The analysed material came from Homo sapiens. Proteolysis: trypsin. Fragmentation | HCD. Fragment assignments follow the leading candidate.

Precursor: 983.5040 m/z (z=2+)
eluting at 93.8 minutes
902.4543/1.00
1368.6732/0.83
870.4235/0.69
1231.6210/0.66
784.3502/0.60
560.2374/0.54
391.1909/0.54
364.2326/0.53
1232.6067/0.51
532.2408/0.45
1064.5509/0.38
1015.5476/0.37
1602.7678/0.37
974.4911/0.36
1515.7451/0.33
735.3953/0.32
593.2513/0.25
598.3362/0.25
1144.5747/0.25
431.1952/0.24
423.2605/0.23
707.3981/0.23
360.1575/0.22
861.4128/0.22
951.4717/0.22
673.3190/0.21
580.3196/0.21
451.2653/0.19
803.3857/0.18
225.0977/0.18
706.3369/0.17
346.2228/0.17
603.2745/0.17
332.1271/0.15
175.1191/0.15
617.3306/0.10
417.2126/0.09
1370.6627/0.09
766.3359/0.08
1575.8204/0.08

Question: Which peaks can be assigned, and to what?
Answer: y(1) at 175.1191 | y(3) at 391.1909 | y(5) at 593.2513 | y(6) at 706.3369 | y(8) at 902.4543 | y(9) at 1015.5476 | y(10) at 1144.5747 | y(11) at 1231.6210 | y(12) at 1368.6732 | y(13) at 1515.7451 | y(14) at 1602.7678 | y(15)²⁺ at 870.4235 | b(3) at 364.2326 | b(4) at 451.2653 | b(5) at 598.3362 | b(6) at 735.3953 | b(8) at 951.4717 | b(9) at 1064.5509 | b(14) at 1575.8204 | y(15)-H2O²⁺ at 861.4128 | b(3)-H2O at 346.2228 | b(5)-H2O at 580.3196 | a(6) at 707.3981 | parent-H2O²⁺ at 974.4911 | internal-HS at 225.0977

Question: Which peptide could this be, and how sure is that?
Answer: LLHSFHSELPVLSDSER
ID confidence: 0.99

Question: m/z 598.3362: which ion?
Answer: m/z 598.3362 corresponds to b(5), i.e. the first 5 residues (LLHSF), charge 1+.

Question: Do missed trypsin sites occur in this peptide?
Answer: Missed cleavages: none.